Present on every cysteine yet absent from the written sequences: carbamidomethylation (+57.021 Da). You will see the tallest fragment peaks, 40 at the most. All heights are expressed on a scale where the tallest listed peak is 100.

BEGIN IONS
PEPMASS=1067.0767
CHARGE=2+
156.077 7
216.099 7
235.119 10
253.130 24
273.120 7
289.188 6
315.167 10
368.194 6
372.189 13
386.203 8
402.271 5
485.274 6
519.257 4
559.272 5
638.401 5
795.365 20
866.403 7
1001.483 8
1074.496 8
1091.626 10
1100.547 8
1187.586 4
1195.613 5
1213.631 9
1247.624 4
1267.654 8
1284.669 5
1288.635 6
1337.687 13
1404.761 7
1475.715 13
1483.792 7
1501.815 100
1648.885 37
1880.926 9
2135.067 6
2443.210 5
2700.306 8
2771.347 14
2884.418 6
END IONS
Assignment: INSAVFPGQQGGPLEHVIAAK
Confidence: highly likely, 90%
Competing matches: none in contention
Elemental formula: C96H153N27O28
Calculated monoisotopic mass: 2132.1378 Da
Mass error: +0.5 ppm
Matched intensity: 50%
Bonds covered: 9 of 20
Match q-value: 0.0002
Order not fixed by the main ion series: I1-S3, G8-Q10, G11-E15, H16-V17, A19-K21
Assignments: int(NSA) (273.12) | y3+ (289.19) | b3+ (315.17) | b4-H2O+ (368.19) | int(NSAV) (372.19) | b4+ (386.20) | y4+ (402.27) | b5+ (485.27) | y6+ (638.40) | y11+ (1091.63) | y14+ (1404.76) | y15-H2O+ (1483.79) | y15+ (1501.82) | y16+ (1648.89)

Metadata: The material is from Streptomyces rimosus subsp. rimosus. The sample: material: cells. The proteins were cleaved with trypsin. Instrument = Q Exactive HF. Where isotope peaks gave a fragment's charge, it was converted to its singly charged m/z.